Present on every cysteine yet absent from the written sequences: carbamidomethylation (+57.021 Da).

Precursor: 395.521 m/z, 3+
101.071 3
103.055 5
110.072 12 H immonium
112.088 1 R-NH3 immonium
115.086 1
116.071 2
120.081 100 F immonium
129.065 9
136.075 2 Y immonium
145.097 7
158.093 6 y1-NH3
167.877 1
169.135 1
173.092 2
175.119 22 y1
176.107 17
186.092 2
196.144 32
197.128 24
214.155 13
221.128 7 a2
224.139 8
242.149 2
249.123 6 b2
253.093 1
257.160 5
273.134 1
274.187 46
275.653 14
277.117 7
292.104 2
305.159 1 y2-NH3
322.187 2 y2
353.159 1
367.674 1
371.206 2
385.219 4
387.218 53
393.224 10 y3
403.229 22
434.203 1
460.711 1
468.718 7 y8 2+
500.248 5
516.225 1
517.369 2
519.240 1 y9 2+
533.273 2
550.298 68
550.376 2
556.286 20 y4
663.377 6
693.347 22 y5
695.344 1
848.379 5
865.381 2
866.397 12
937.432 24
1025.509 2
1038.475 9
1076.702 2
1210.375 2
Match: FTAGDHYAFR
Est. probability: 0.99
PTMs: none
Formula: C55H73N15O15
Taxon: Drosophila melanogaster
Observed mass: 1183.541 Da

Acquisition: This one is from Drosophila melanogaster. Peptides were produced with trypsin as the protease. Spectra from Q Exactive.